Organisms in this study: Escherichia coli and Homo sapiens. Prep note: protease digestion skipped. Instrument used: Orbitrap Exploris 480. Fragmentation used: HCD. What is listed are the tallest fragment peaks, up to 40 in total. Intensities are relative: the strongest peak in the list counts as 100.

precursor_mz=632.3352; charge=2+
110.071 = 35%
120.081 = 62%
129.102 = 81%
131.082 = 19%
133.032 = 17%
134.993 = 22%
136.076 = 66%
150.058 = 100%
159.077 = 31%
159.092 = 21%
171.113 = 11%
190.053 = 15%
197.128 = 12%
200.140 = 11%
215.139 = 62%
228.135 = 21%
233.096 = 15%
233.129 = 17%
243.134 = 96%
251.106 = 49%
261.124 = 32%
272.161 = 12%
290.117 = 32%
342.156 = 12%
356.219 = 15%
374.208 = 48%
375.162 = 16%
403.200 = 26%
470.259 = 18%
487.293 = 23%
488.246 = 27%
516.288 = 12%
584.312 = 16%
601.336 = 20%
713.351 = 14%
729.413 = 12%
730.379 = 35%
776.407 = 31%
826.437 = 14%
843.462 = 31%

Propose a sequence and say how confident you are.
#1 IEINPYLLGTM (firm)

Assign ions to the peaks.
150.06 [y1] | 243.13 [b2] | 136.08 [Y immonium] | 215.14 [a2] | 251.11 [y2] | 374.21 [int. PYL] | 730.38 [b6] | 290.12 [y3-H2O] | 261.12 [int. PY] | 159.08 [int. GT] | 776.41 [y7-H2O] | 843.46 [b7] | 403.20 [y4-H2O] | 487.29 [int. PYLL] | 228.14 [int. IN] | 131.08 [int. GT-CO] | 470.26 [b4] | 233.13 [int. PY-CO] | 233.10 [y2-H2O] | 356.22 [b3] | 713.35 [b6-NH3] | 826.44 [b7-NH3] | 272.16 [int. LGT] | 516.29 [y5-H2O] | 200.14 [int. IN-CO] | 171.11 [int. LG]